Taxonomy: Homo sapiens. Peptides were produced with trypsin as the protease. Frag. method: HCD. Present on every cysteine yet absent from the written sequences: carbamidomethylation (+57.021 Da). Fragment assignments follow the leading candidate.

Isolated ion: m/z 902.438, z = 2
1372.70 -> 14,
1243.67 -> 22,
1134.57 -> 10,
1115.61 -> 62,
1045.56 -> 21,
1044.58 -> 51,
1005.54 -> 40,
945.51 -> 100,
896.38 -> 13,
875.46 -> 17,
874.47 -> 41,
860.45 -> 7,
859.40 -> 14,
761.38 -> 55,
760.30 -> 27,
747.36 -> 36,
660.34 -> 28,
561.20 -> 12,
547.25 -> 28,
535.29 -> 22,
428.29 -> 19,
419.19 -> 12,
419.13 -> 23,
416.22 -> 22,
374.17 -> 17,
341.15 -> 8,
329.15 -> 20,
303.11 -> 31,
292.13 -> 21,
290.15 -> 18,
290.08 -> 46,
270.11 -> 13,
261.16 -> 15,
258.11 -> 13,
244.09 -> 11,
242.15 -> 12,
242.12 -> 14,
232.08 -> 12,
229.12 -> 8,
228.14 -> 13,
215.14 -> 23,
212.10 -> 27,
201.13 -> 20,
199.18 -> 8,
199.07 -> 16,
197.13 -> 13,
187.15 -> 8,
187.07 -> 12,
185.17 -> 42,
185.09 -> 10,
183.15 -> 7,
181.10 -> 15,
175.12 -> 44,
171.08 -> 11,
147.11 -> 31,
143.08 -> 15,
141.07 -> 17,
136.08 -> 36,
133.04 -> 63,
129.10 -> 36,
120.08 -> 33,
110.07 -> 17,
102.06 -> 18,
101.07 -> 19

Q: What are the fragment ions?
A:
175.12 → y1
290.15 → y2
419.19 → y3
547.25 → y4
660.34 → y5
761.38 → y6
874.47 → y7
945.51 → y8
1044.58 → y9
1115.61 → y10
1243.67 → y11
143.08 → b2
303.11 → b3
561.20 → b5
760.30 → b7
242.15 → int AVA
329.15 → int Q(deam)QA
419.13 → int CEQ(deam)
101.07 → Imm-Q
102.06 → Imm-E
133.04 → Imm-C(cam)

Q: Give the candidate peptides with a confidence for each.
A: AACEQ(deam)QAVALTLQEDR
Match confidence: confident
Next best: nothing close

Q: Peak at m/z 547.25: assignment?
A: The ion observed at m/z 547.25 is y4. It represents the last 4 residues (QEDR), charge 1+.

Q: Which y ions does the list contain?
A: y1, y2, y3, y4, y5, y6, y7, y8, y9, y10 and y11.